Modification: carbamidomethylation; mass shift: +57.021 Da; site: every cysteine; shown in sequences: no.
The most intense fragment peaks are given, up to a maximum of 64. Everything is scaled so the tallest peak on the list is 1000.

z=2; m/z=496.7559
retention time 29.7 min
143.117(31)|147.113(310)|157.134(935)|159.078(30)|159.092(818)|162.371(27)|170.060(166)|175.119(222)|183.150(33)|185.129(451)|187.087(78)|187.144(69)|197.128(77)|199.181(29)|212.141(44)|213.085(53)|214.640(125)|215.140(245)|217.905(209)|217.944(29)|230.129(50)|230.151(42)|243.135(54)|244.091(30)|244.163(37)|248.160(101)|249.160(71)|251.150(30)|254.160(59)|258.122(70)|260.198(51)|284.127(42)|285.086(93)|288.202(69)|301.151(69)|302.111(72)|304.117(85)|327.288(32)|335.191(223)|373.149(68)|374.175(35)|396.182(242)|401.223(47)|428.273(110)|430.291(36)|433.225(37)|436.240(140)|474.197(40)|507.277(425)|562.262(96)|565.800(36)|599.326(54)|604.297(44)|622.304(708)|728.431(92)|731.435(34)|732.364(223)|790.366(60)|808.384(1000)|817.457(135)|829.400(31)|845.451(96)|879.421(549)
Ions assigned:
m/z 147.113: y1 +K
m/z 248.160: y2 +T
m/z 335.191: y3 +S
m/z 436.240: y4 +T
m/z 507.277: y5 +A
m/z 622.304: y6 +D
m/z 808.384: y7 +W
m/z 879.421: y8 +A
m/z 185.129: b2 +LA
m/z 230.151: y2-18
m/z 604.297: y6-18
m/z 790.366: y7-18
m/z 396.182: y7-17^2
m/z 157.134: a2
m/z 230.129: AW-28 internal
m/z 258.122: AW internal
m/z 302.111: WD internal
m/z 373.149: AWD internal
m/z 474.197: WDAT internal
m/z 159.092: W immonium
Candidates, best first:
- LAWDATSTK, probability 99%
Elemental formula: C44H69N11O15; Monoisotopic mass: 991.4975 Da; Intensity explained: 66%; Bond coverage: 8 of 8; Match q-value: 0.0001; Stretches of unproven order: none

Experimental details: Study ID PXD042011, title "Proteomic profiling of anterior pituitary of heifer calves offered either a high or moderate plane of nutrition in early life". Taxonomy: Bos taurus. Cleaved with trypsin. Fragmentation: HCD; instrument: Q Exactive HF.